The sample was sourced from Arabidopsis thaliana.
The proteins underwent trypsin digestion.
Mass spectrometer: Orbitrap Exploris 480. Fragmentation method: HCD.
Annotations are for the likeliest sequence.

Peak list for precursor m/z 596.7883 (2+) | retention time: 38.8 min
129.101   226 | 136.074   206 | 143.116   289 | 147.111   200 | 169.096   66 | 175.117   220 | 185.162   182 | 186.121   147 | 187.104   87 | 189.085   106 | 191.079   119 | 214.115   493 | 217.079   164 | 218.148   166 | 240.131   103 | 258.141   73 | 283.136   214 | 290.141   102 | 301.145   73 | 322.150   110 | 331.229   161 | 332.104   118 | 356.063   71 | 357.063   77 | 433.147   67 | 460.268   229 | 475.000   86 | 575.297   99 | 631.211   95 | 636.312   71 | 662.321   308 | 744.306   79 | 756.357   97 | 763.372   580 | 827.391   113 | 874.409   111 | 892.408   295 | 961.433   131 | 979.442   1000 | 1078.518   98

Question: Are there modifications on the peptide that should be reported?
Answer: Yes - carbamidomethylation on C8.

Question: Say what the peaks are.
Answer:
129.101	y1-H2O
136.074	imm Y
147.111	y1
169.096	internal VS-H2O
186.121	a3
187.104	internal VS
189.085	internal SE-CO
214.115	b3
217.079	internal SE
283.136	b4-H2O
301.145	b4
763.372	y6
874.409	y7-H2O
892.408	y7
961.433	y8-H2O
979.442	y8
1078.518	y9

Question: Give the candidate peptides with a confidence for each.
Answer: GGVSEPVC(cam)PYK
Chance of being right: 0.99

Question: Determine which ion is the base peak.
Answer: m/z 979.442: y8, the last 8 residues (SEPVCPYK), charge 1+.

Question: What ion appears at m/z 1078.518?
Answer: That peak, m/z 1078.518, is y9: the last 9 residues (VSEPVCPYK), charge 1+.